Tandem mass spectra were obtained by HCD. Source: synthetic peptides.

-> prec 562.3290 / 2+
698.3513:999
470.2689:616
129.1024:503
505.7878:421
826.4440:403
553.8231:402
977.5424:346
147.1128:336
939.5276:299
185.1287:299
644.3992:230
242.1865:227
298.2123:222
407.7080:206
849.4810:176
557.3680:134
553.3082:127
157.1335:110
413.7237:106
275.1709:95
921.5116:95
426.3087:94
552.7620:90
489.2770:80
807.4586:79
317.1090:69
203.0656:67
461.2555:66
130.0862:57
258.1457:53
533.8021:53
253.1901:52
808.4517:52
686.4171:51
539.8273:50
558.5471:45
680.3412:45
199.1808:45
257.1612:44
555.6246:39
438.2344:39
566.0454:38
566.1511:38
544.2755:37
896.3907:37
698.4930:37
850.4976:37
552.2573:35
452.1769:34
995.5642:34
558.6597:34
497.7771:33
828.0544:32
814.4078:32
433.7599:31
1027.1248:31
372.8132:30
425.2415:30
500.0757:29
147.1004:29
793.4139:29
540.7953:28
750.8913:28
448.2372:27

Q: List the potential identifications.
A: LAIKPYYQK
Match confidence: almost certain, 99%

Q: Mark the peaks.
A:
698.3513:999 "y(5)"
470.2689:616 "y(7)^2"
129.1024:503 "y(1)-H2O"
505.7878:421 "y(8)^2"
826.4440:403 "y(6)"
553.8231:402 "precursor-NH3^2"
977.5424:346 "b(8)"
147.1128:336 "y(1)"
939.5276:299 "y(7)"
185.1287:299 "b(2)"
644.3992:230 "n/a"
242.1865:227 "int. IK"
298.2123:222 "b(3)"
407.7080:206 "n/a"
849.4810:176 "b(7)"
557.3680:134 "n/a"
553.3082:127 "n/a"
157.1335:110 "a(2)"
413.7237:106 "y(6)^2"
275.1709:95 "y(2)"
921.5116:95 "n/a"
426.3087:94 "b(4)"
552.7620:90 "n/a"
489.2770:80 "b(8)^2"
807.4586:79 "n/a"
317.1090:69 "n/a"
203.0656:67 "n/a"
461.2555:66 "n/a"
130.0862:57 "y(1)-NH3"
258.1457:53 "y(2)-NH3"
533.8021:53 "n/a"
253.1901:52 "n/a"
808.4517:52 "n/a"
686.4171:51 "b(6)"
539.8273:50 "n/a"
558.5471:45 "n/a"
680.3412:45 "n/a"
199.1808:45 "n/a"
257.1612:44 "y(2)-H2O"
555.6246:39 "n/a"
438.2344:39 "y(3)"
566.0454:38 "n/a"
566.1511:38 "n/a"
544.2755:37 "n/a"
896.3907:37 "n/a"
698.4930:37 "n/a"
850.4976:37 "n/a"
552.2573:35 "n/a"
452.1769:34 "n/a"
995.5642:34 "n/a"
558.6597:34 "n/a"
497.7771:33 "n/a"
828.0544:32 "n/a"
814.4078:32 "n/a"
433.7599:31 "n/a"
1027.1248:31 "n/a"
372.8132:30 "n/a"
425.2415:30 "b(7)^2"
500.0757:29 "n/a"
147.1004:29 "n/a"
793.4139:29 "n/a"
540.7953:28 "n/a"
750.8913:28 "n/a"
448.2372:27 "n/a"

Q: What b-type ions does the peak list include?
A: b2, b3, b4, b6, b7 and b8.